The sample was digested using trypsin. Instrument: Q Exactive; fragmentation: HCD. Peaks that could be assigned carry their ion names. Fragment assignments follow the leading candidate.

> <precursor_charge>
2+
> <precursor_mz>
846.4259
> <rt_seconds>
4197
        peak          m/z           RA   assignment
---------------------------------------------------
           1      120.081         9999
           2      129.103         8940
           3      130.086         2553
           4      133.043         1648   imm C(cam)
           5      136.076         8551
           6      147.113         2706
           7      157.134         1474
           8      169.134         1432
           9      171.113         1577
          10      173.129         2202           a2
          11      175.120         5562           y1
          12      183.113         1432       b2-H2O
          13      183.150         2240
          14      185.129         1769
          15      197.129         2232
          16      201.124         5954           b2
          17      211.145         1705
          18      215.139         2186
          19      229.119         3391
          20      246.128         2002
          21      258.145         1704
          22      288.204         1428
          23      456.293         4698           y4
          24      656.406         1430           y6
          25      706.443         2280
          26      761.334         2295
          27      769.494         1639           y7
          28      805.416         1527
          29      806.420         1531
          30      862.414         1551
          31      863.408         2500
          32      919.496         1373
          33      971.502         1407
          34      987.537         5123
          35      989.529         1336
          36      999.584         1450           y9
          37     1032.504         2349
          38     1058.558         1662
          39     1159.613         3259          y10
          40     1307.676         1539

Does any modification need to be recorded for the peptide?
Yes, it has carbamidomethylation on C6.

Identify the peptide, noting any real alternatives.
1) SLNSMC[Carbamidomethyl]TELSIPLAR	0.99

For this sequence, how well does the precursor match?
We calculate m/z 846.4264, so the error is -0.6 ppm.